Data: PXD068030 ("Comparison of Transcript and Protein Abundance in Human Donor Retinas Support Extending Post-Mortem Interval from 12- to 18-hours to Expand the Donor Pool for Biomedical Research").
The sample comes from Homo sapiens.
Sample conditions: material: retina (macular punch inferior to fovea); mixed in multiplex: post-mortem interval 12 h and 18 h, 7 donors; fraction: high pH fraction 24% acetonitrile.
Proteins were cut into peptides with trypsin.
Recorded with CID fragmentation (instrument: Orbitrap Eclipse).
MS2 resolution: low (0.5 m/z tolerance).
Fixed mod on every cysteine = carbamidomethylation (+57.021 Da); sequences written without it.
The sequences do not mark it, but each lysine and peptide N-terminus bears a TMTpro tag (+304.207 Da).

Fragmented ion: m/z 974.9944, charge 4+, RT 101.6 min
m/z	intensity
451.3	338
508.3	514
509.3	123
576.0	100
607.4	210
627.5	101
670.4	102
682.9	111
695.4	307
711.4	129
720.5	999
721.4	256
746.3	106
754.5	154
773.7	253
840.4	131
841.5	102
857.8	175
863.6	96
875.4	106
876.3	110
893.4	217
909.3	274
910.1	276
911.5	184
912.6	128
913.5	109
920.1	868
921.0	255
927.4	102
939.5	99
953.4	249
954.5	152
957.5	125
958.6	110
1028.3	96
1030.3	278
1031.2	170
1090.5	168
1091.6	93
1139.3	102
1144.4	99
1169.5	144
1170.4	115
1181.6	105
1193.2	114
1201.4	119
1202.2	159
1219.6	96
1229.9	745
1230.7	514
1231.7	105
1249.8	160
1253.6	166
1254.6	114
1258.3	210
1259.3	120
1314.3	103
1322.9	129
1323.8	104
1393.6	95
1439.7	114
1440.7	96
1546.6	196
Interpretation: NYEELSEGNVN(+0.98)GNISFSEIIEPVSSEFVGK
Est. probability: 0.65
Not ruled out: NYEELSEGNVNGN(+0.98)ISFSEIIEPVSSEFVGK (0.15)
Observed mass: 3895.948 Da
Labelled peaks under the best match: 720.5 is b10^2 | 920.1 is b14^2 | 1229.9 is y20^2 | 508.3 is y2 | 451.3 is y1 | 1030.3 is y16^2 | 953.4 is b5 | 1258.3 is b20^2 | 607.4 is y3 | 1253.6 is y9 | 754.5 is y4 | 954.5 is b5+i | 1169.5 is b7 | 840.4 is b4 | 711.4 is b3 | 1322.9 is b21^2 | 509.3 is y2+i | 1170.4 is b7+i | 1254.6 is y9+i | 1439.7 is b10 | 627.5 is y9^2 | 1440.7 is b10+i